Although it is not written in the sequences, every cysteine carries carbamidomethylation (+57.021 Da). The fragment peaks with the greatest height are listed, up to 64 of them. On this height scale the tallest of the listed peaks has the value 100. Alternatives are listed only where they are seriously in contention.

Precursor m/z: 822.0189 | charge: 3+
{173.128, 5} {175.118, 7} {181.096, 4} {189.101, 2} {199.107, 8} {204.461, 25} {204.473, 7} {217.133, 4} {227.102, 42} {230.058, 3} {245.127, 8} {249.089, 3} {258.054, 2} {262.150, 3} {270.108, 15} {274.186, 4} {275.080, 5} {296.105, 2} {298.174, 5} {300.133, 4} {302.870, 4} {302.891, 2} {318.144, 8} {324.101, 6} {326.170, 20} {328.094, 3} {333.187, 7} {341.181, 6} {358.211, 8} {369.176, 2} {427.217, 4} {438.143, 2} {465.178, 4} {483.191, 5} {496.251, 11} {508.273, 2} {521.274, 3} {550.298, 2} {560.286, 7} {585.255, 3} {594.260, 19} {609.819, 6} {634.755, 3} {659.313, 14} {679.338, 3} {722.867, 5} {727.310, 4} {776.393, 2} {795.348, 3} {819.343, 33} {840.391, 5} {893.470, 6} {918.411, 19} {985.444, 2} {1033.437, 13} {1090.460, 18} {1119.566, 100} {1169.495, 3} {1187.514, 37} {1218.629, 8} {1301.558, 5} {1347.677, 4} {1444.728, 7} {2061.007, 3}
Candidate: FSTM[+15.9949]PFLYCNPGDVCYYASR, confident
Chemical formula: C110H154N26O33S3; Error: +0.6 ppm; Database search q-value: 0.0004; Protein: Collagen alpha-2(IV) chain (Col4a2, P08122); Protein positions: 1536-1555; Order taken from the database: F1-M4, P5-F6, Y8-C9
Fragment assignments: 175.12 [y1], 262.15 [y2], 333.19 [y3], 496.25 [y4], 659.31 [y5], 819.34 [y6], 918.41 [y7], 1033.44 [y8], 1090.46 [y9], 1187.51 [y10], 594.26 [y10++], 1301.56 [y11], 483.19 [b4], 727.31 [b6], 840.39 [b7], 245.13 [y2-NH3], 1169.50 [y10-H2O], 585.26 [y10-H2O++], 318.14 [b3-H2O], 465.18 [b4-H2O], 776.39 [b7-CH4SO], 985.44 [b8-H2O], 270.11 [int. PGD], 358.21 [int. PFL], 369.18 [int. PGDV], 438.14 [int. YCN], 521.27 [int. PFLY], 795.35 [int. PFLYCN]
Another precursor seems to contribute: SLPEVPETIEFEVR [z=2] - 274.19 [y2], 298.17 [b3], 427.22 [b4], 550.30 [y4], 679.34 [y5], 893.47 [y7], 1119.57 [y9], 1218.63 [y10], 1347.68 [y11], 1444.73 [y12]

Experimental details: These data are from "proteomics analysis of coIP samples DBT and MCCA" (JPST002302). Source species: Mus musculus. The proteins had been digested by trypsin. Setup: Q Exactive, HCD.